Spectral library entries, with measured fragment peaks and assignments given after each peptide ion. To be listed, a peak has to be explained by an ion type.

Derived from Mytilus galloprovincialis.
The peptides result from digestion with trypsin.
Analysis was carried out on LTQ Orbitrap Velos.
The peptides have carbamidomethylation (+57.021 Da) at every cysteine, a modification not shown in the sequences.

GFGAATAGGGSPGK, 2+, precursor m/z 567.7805
  120.08;21 immonium F
  129.10;13 y1-H2O
  130.09;5 y1-NH3
  147.11;11 y1
  155.08;15 internal PG
  157.10;5 internal SP-CO
  167.08;4 internal SP-H2O
  173.09;15 internal AT
  177.10;100 a2
  185.09;9 internal SP
  186.09;5 internal AGG
  186.12;13 y2-H2O
  187.11;6 y2-NH3
  200.10;7 internal GAA
  202.08;4 internal GGS
  204.13;58 y2
  205.10;59 b2
  212.10;12 internal TAG-H2O
  224.10;5 internal GSP-H2O
  230.11;4 internal TAG
  242.11;4 internal GSP
  243.11;4 internal AGGG
  262.12;45 b3
  276.14;4 internal FGA
  283.18;7 y3-H2O
  299.14;4 internal GGSP
  301.19;74 y3
  333.16;4 b4
  388.22;6 y4
  559.28;15 y7
  630.32;11 y8
  731.37;12 y9
  802.41;10 y10
  930.46;5 y12
Confidence: 99%

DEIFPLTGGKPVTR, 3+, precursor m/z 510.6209
  120.08;12 immonium F
  158.09;7 y1-NH3
  169.13;21 internal PV-CO
  173.13;4 internal VT-CO
  175.12;24 y1
  183.15;48 internal PL-CO
  186.12;19 internal GK
  197.13;16 internal PV
  201.12;6 internal VT
  211.15;20 internal PL
  215.14;9 internal LT
  217.08;100 a2
  217.13;13 internal FP-CO
  233.17;16 internal IF-CO
  243.15;5 internal GGK
  245.08;85 b2
  245.13;10 internal FP
  259.14;13 y2-NH3
  261.16;6 internal IF
  276.17;6 y2
  298.18;5 internal PVT
  312.19;6 internal PLT
  340.20;4 internal GGKP
  344.19;4 internal TGGK
  358.16;10 b3
  358.21;6 y3-NH3
  408.24;19 y8++
  455.26;10 y4-NH3
  464.78;11 y9++
  472.29;36 y4
  504.31;10 y10-H2O++
  513.31;83 y10++
  554.33;4 internal PLTGGK
  577.84;4 y11-H2O++
  586.85;43 y11++
  643.39;4 y12++
  657.41;8 y6
  714.43;28 y7
  815.48;45 y8
  928.56;16 y9
  1025.61;11 y10
Confidence: 99%

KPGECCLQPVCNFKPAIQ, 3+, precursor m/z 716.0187
  120.08;24 immonium F
  130.05;50 y1-NH3
  133.04;90 immonium C(cam)
  147.08;100 y1
  209.13;25 b2-NH3
  226.16;36 b2
  260.16;37 y2
  412.22;42 b4
  428.25;34 y4
  572.25;38 b5
  732.28;58 b6
  973.43;94 b8
  977.49;56 y8
  1173.60;44 y10
Confidence: 99%